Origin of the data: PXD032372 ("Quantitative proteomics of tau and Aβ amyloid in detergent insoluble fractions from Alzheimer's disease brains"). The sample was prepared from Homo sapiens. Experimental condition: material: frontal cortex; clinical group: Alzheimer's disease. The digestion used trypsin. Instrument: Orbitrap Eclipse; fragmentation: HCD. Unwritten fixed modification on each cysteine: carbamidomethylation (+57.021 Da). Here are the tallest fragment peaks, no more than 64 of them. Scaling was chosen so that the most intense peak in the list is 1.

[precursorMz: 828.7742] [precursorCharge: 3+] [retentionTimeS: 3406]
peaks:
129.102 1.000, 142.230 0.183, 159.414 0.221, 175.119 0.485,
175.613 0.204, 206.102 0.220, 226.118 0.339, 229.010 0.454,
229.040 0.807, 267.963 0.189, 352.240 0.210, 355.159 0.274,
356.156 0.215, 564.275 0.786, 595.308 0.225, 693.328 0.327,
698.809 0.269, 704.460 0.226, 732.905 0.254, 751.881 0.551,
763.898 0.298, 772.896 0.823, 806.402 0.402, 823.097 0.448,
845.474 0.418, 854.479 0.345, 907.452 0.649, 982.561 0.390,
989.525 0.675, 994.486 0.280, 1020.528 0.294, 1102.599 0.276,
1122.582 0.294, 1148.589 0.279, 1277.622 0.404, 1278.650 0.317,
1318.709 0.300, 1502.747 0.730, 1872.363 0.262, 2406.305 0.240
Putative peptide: KLQQENLKPQEQLTLEPYER 99%
Modified residues: none
Formula: C109H178N30O36
Explained intensity: 48%
Cleavages seen: 10 of 19
Residues whose order the peaks leave open: K1-L7, P9-Q10, P17-E19
Assignments:
175.119  y1
226.118  int. PQ
352.240  b3-H2O
355.159  int. PQE
564.275  y4
693.328  y5
732.905  b12++
751.881  y12++
806.402  y6
823.097  precursor-NH3+++
854.479  b7
907.452  y7
982.561  b8
1020.528  y8
1148.589  y9
1277.622  y10
1318.709  b11-H2O
1502.747  y12